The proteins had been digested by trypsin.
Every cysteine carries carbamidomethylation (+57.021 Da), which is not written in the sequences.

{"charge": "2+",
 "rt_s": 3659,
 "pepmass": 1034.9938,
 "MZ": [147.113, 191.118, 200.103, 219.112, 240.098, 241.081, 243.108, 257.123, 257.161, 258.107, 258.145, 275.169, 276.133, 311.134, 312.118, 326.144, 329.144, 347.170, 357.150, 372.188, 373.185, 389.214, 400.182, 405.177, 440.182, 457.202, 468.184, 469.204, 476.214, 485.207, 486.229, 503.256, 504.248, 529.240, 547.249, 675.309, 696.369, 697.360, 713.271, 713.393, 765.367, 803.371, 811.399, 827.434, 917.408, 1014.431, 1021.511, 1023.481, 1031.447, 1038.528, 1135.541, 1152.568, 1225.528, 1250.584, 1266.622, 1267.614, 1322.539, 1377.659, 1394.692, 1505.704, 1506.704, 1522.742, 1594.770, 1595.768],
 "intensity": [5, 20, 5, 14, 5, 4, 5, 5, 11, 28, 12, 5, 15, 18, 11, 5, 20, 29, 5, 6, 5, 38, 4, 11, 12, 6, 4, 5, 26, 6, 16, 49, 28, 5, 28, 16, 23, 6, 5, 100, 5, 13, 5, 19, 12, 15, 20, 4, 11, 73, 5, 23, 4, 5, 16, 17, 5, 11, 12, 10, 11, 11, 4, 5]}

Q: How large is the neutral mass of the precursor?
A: By the relation M = (m/z − 1.00728) × 2, M is 2067.973 Da.

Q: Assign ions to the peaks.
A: 147.113 is y1 | 275.169 is y2 | 389.214 is y3 | 503.256 is y4 | 713.393 is y6 | 827.434 is y7 | 1038.528 is y9 | 1152.568 is y10 | 1266.622 is y11 | 1394.692 is y12 | 1522.742 is y13 | 219.112 is b2 | 347.170 is b3 | 476.214 is b4 | 547.249 is b5 | 675.309 is b6 | 803.371 is b7 | 917.408 is b8 | 1031.447 is b9 | 257.161 is y2-H2O | 258.145 is y2-NH3 | 372.188 is y3-NH3 | 486.229 is y4-NH3 | 696.369 is y6-NH3 | 1021.511 is y9-NH3 | 1135.541 is y10-NH3 | 1377.659 is y12-NH3 | 1505.704 is y13-NH3 | 529.240 is b5-H2O | 1014.431 is b9-NH3 | 1225.528 is b11-NH3 | 191.118 is a2 | 200.103 is internal AQ | 240.098 is internal QE-H2O | 243.108 is internal QN | 257.123 is internal QQ | 258.107 is internal QE | 276.133 is internal FQ | 311.134 is internal QEA-H2O | 326.144 is internal NNP | 329.144 is internal QEA | 357.150 is internal QNN | 405.177 is internal FQE | 457.202 is internal QEAQ | 485.207 is internal QQNN | 1506.704 is y13-NH3 13C

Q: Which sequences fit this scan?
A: AFQEAQQNNPNNPINNQK - confident, 99%

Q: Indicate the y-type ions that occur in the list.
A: y1, y2, y3, y4, y6, y7, y9, y10, y11, y12 and y13.